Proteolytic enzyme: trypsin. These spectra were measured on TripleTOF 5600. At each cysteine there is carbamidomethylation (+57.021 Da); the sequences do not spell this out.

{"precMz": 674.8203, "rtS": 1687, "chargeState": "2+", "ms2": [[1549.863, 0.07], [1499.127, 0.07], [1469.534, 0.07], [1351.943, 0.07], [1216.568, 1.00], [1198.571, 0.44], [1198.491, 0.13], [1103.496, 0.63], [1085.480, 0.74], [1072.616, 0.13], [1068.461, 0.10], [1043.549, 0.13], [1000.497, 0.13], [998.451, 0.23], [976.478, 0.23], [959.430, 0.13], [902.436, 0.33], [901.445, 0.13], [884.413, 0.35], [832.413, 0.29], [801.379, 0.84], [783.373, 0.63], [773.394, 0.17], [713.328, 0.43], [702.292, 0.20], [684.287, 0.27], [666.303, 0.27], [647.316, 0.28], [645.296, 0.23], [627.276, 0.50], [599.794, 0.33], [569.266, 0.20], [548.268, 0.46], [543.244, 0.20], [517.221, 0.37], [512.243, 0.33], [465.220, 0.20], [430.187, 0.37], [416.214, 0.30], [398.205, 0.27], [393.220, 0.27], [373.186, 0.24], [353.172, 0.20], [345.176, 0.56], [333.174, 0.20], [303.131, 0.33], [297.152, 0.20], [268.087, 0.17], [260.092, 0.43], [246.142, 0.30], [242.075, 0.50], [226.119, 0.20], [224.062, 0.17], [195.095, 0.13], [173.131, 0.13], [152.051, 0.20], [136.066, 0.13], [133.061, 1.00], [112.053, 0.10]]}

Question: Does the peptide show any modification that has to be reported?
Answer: No reportable modification.

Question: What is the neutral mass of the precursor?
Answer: 1347.626 Da = 2 × (m/z − 1.00728).

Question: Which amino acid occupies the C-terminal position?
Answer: The residue is asparagine (N).

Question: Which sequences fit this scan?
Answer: DSGIGSQGVTNSIN
Match confidence: firm, 99%
Not ruled out: none

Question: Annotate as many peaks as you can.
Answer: [(1216.568, "b13"), (133.061, "y1"), (801.379, "b9"), (1085.480, "b12-H2O"), (783.373, "b9-H2O"), (1103.496, "b12"), (627.276, "b7-H2O"), (242.075, "b3-H2O"), (548.268, "y5"), (1198.571, "b13-H2O"), (260.092, "b3"), (517.221, "b6"), (430.187, "b5"), (884.413, "b10-H2O"), (303.131, "int TNS"), (902.436, "b10"), (246.142, "y2"), (416.214, "int TNSI"), (832.413, "y8"), (666.303, "prec-NH3++"), (684.287, "b8-H2O"), (645.296, "b7"), (976.478, "y10"), (998.451, "b11-H2O"), (333.174, "y3"), (702.292, "b8"), (901.445, "y9-H2O"), (959.430, "y10-NH3")]

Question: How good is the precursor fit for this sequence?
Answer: That is an error of -0.4 ppm, since the calculated m/z is 674.8206.

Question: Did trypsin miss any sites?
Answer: None present.

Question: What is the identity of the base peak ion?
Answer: Peak m/z 1216.568 -> b13: the first 13 residues (DSGIGSQGVTNSI), charge 1+.

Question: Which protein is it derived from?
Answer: NADP-dependent glyceraldehyde-3-phosphate dehydrogenase (ALDH11A3, Q1WIQ6), residues 463 to 476 (shared; other genes: 2).